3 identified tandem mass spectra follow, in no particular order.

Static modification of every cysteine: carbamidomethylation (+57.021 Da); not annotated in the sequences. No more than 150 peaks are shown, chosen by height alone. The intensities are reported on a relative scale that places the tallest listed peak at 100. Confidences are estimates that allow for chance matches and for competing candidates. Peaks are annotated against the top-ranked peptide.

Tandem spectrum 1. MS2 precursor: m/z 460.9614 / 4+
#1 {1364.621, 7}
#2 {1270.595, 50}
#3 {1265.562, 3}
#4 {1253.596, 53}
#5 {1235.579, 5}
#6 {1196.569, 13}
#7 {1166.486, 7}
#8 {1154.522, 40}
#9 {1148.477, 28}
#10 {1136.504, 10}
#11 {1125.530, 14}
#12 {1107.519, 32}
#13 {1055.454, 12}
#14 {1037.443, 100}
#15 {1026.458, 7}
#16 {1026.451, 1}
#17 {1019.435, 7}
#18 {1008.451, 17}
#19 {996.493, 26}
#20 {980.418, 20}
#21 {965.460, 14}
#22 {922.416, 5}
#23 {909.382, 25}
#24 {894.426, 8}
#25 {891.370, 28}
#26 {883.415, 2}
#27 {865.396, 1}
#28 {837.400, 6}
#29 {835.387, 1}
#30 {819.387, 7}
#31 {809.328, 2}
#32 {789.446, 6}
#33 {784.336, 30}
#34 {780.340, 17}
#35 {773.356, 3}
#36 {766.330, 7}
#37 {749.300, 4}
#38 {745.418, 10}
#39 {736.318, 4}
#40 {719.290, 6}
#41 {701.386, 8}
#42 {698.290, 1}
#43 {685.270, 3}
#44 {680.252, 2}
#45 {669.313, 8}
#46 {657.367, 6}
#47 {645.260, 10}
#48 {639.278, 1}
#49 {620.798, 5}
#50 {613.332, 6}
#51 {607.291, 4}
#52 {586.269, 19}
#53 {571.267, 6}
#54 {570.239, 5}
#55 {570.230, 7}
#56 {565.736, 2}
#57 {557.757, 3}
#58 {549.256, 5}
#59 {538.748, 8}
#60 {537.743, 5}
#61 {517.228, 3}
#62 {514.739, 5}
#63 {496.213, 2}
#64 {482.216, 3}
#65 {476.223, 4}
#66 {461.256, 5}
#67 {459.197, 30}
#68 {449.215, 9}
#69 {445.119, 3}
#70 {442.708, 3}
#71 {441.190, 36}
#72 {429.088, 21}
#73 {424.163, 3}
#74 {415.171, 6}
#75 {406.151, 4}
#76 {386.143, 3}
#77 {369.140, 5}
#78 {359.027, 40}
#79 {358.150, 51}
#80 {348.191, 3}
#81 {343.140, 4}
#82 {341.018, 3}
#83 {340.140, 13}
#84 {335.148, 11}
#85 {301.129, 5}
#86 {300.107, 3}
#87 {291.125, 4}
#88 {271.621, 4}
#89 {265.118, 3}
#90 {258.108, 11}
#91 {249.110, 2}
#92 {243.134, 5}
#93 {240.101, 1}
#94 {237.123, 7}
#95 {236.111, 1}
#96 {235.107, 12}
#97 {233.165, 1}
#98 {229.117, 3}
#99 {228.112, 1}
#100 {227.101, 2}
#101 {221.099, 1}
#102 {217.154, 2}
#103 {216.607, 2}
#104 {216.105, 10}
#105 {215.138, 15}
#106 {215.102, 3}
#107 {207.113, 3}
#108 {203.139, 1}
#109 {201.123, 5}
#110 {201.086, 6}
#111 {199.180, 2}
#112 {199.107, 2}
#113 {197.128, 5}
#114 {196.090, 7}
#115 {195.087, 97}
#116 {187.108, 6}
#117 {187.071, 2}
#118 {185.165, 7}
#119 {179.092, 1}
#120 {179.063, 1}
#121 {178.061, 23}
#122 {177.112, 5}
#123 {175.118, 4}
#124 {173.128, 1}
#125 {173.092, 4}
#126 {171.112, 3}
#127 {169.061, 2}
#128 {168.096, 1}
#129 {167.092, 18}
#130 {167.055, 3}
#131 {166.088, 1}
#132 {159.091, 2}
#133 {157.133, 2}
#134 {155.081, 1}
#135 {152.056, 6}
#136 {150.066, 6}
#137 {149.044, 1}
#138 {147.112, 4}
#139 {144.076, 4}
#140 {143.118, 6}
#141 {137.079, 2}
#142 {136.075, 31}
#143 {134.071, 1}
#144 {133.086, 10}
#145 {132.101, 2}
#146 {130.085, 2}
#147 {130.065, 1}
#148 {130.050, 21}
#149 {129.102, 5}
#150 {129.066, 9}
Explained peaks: 175.118 [y1] | 215.138 [a2] | 243.134 [b2] | 271.621 [b4-NH3++] | 537.743 [b9++] | 571.267 [y14+++] | 669.313 [b6-H2O] | 1008.451 [y8-H2O] | 1026.458 [y8] | 1136.504 [y9-H2O] | 1154.522 [y9] | 1265.562 [y11-NH3]
Match: ELCRAGQCVCVEGFR (confidence 0.90)
Theoretical neutral mass: 1839.8178 Da
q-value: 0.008
Stretches of unproven order: C3-G6, C8-V9, C10-F14

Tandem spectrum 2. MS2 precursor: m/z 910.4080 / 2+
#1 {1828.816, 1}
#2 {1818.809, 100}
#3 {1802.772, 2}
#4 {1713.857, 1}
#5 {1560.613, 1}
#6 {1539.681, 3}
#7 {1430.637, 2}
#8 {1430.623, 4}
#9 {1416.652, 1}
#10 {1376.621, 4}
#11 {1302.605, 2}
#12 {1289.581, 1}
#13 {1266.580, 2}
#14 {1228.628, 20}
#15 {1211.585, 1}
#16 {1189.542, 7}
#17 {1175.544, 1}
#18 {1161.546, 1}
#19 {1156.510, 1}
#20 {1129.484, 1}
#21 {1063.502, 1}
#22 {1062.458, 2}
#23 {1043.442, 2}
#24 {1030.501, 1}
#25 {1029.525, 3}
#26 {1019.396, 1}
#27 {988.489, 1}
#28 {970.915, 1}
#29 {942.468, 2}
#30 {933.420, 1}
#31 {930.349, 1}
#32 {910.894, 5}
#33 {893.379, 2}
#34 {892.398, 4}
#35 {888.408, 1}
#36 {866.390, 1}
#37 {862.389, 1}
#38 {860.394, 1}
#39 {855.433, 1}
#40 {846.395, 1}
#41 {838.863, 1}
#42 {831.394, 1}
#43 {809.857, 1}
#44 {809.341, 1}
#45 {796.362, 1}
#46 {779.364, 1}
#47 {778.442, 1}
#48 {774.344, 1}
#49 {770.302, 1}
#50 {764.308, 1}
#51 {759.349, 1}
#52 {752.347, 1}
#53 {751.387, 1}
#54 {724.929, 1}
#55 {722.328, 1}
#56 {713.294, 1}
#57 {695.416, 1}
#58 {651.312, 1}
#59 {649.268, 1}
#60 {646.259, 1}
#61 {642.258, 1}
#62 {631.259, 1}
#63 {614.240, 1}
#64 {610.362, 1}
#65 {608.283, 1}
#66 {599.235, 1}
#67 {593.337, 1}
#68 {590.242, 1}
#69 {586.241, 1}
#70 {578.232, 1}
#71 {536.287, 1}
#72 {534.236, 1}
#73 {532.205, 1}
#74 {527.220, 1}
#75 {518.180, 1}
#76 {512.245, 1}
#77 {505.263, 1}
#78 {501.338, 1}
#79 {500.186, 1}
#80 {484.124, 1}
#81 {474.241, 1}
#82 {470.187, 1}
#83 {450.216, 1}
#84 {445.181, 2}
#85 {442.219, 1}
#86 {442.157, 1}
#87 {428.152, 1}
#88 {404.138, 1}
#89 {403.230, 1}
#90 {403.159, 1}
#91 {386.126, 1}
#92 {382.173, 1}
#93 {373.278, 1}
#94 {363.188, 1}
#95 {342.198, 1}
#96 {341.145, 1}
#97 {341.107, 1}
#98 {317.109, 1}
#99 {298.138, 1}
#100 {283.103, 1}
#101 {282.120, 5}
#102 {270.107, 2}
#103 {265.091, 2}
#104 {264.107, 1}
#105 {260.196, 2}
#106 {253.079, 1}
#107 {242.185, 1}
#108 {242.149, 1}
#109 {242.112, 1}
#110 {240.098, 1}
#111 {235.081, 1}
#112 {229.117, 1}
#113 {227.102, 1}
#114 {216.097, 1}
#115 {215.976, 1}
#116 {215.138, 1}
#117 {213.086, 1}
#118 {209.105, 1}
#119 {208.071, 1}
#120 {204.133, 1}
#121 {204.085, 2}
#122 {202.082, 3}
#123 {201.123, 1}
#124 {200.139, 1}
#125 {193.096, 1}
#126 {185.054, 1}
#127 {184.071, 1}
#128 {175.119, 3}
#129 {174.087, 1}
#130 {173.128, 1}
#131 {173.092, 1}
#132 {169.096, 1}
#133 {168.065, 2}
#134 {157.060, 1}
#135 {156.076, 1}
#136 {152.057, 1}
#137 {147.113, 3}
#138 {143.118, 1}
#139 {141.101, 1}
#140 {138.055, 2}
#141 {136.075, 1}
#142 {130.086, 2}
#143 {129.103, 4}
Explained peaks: 129.103 [y1-H2O] | 130.086 [y1-NH3] | 147.113 [y1] | 174.087 [a2] | 184.071 [b2-H2O] | 185.054 [b2-NH3] | 202.082 [b2] | 242.185 [y2-H2O] | 260.196 [y2] | 317.109 [b3] | 373.278 [y3] | 386.126 [b4-H2O] | 404.138 [b4] | 501.338 [y4] | 518.180 [b5] | 614.240 [b6-NH3] | 631.259 [b6] | 695.416 [y6] | 752.347 [y13++] | 809.857 [y14++] | 855.433 [y7] | 942.468 [y8] | 1029.525 [y9] | 1189.542 [y10] | 1302.605 [y11] | 1416.652 [y12] | 1560.613 [b14]
Match: NSDSNLCSSCGHQILK (confidence 0.90)
Theoretical neutral mass: 1818.7989 Da
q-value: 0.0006
Stretches of unproven order: N1-S2, G11-H12

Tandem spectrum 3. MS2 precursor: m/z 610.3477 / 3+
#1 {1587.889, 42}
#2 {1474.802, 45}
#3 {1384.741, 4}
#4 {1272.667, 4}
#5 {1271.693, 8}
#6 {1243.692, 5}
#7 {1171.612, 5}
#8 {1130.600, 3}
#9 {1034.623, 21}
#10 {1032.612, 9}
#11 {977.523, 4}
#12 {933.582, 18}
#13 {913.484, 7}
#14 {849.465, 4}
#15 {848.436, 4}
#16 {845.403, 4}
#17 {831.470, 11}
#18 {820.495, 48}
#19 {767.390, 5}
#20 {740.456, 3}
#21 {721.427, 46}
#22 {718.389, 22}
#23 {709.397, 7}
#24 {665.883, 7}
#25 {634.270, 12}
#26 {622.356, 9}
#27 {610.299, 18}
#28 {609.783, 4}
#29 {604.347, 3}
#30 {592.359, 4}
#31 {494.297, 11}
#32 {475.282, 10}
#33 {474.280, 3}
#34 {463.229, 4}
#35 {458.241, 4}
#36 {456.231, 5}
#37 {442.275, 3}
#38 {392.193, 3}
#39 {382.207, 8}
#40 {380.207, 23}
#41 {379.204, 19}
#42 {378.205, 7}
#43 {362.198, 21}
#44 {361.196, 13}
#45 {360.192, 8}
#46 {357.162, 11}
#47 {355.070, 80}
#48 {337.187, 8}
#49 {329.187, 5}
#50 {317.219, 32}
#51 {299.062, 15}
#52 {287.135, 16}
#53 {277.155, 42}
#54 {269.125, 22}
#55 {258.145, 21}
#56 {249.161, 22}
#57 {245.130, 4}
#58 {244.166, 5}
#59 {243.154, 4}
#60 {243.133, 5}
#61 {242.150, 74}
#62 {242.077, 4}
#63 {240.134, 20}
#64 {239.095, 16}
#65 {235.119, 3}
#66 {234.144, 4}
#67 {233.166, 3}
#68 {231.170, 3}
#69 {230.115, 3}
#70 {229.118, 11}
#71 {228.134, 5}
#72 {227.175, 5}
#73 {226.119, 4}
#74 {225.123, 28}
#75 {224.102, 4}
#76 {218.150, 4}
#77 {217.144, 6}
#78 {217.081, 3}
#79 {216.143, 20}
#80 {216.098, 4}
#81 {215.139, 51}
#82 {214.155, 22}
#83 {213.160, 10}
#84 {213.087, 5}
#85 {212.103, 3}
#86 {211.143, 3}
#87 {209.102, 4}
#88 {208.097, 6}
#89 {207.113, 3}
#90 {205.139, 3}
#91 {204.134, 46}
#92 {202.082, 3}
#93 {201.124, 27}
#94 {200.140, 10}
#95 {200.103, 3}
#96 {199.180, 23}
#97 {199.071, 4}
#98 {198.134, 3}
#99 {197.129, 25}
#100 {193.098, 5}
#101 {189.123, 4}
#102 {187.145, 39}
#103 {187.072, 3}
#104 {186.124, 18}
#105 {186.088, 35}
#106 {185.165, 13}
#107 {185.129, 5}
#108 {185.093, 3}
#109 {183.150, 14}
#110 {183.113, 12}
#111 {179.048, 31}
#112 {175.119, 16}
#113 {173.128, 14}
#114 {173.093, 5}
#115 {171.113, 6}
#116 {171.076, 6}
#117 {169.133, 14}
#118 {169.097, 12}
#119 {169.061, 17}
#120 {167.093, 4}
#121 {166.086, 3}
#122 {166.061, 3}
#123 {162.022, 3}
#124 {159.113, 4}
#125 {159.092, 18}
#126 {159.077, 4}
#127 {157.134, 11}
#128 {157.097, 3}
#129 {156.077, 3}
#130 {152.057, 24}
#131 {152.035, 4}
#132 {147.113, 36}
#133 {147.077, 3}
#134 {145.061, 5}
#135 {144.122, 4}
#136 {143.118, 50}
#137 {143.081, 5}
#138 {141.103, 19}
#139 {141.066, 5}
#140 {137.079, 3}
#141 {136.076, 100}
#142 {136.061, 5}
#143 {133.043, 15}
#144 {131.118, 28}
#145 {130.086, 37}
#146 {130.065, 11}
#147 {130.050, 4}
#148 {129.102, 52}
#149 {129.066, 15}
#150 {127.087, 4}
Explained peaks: 129.102 [y1-H2O] | 130.086 [y1-NH3] | 147.113 [y1] | 159.092 [imm W] | 159.113 [y3++] | 186.124 [y2-H2O] | 204.134 [y2] | 205.139 [y2 isotope] | 214.155 [a2] | 225.123 [b2-NH3] | 242.150 [b2] | 243.154 [b2 isotope] | 244.166 [y5++] | 317.219 [y3] | 604.347 [precursor-H2O+++] | 849.465 [y15-H2O++] | 1587.889 [y14]
Match: IQSIWSRLQETGLLGK (confidence 0.90)
Theoretical neutral mass: 1828.0207 Da
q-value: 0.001
Stretches of unproven order: I1-Q2, S3-T11, G12-L13

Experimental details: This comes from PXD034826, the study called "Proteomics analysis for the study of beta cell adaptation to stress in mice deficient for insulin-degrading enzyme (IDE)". Origin (species): Mus musculus. Islets (~100 per mouse) lysed in RIPA, ethanol-precipitated, reduced/alkylated (TCEP/CAA), trypsin digested; nanoLC on 50 cm C18 column, 180 min gradient, Q Exactive Plus, top-10 data-dependent HCD, triplicate injections. Peptides were produced with trypsin as the protease. The peak lists were processed by MaxQuant, which moves fragments of known charge to their 1+ m/z.